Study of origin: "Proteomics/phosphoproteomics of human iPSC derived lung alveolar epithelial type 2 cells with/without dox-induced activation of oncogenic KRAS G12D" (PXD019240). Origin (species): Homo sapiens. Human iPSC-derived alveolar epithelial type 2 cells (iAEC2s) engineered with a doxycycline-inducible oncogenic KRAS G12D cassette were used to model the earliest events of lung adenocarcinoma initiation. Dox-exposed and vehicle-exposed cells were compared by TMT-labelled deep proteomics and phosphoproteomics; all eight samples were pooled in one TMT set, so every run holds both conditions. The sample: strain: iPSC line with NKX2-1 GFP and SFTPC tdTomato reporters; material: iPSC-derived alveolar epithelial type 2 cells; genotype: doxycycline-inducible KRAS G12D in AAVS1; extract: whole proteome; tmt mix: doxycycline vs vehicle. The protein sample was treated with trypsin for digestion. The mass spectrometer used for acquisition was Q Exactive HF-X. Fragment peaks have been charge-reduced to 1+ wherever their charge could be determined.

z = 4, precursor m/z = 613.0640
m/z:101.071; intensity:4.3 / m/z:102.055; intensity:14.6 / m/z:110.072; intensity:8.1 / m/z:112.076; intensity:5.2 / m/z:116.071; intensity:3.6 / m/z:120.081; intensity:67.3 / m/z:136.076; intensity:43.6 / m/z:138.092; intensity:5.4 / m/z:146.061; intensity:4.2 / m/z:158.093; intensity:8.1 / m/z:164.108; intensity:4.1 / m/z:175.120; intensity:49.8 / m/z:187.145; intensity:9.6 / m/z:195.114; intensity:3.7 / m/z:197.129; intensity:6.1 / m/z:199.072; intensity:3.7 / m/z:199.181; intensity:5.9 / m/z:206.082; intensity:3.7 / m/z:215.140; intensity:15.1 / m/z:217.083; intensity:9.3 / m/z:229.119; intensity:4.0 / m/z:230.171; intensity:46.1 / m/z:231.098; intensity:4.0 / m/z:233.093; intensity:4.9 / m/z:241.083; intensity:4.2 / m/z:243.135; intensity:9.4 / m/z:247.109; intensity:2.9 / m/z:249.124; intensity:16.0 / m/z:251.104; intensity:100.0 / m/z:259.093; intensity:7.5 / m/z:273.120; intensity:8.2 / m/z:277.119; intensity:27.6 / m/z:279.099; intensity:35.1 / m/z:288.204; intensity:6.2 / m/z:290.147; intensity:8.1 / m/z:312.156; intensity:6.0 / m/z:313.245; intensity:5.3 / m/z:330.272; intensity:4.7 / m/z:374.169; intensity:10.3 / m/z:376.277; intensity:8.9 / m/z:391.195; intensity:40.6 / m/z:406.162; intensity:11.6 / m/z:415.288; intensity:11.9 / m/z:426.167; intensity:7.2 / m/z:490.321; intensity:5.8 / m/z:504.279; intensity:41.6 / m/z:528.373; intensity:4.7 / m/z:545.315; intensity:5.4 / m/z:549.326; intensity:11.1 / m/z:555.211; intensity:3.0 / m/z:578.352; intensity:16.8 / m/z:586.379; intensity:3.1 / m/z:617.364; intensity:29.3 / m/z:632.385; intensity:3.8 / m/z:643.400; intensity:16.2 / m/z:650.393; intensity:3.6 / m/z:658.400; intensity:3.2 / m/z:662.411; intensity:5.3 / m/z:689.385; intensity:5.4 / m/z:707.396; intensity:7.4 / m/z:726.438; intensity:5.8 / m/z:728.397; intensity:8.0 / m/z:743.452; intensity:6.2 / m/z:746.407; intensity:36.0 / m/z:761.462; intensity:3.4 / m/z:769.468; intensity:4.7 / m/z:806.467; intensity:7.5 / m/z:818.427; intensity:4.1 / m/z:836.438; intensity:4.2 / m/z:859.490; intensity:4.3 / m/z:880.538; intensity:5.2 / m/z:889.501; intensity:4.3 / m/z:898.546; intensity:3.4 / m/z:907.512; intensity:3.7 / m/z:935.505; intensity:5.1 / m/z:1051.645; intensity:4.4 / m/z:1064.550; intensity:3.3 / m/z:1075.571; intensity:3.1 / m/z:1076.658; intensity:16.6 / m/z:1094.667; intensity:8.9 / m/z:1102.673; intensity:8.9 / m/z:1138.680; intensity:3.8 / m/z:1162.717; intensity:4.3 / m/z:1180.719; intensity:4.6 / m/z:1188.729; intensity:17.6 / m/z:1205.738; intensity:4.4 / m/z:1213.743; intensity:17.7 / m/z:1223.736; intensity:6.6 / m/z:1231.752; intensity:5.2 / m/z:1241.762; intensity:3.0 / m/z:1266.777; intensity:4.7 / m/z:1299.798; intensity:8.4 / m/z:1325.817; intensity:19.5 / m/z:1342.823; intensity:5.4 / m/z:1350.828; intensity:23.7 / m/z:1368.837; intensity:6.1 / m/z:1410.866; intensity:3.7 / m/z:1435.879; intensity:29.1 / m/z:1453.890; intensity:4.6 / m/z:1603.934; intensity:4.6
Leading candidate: DYFEEYGK(tmt)IDTIEIITDR (confidence 0.99)
Mods: a TMT 6/10/11-plex tag on K8
Chemical formula: C108[13C]4H170N23[15N]O37
Share of listed intensity explained: 65%
Bonds covered: 11 of 17
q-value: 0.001
Protein: Heterogeneous nuclear ribonucleoproteins A2/B1 (HNRNPA2B1, P22626)
Protein positions: 130-147
Order taken from the database: D1-Y2, E5-I9, D10-T11
Assigned peaks: imm(E) 102.055; imm(F) 120.081; imm(Y) 136.076; y1-NH3 158.093; y1 175.120; int. TI-CO 187.145; int. TI-H2O 197.129; int. DT-H2O 199.072; int. TI 215.140; int. DT 217.083; int. ID 229.119; tag ion 230.171; int. EE-CO 231.098; int. EE-H2O 241.083; int. IE 243.135; int. FE-CO 249.124; a2 251.104; int. EE 259.093; y2-NH3 273.120; int. FE 277.119; b2 279.099; y2 290.147; y3-NH3 374.169; y3 391.195; int. FEE 406.162; int. GK(tmt) 415.288; b3 426.167; y4 504.279; int. GK(tmt)I 528.373; b4 555.211; int. YGK(tmt) 578.352; int. K(tmt)ID 586.379; y5 617.364; int. GK(tmt)ID 643.400; int. EYGK(tmt) 707.396; y6-H2O 728.397; y6 746.407; y7 859.490; y9 1075.571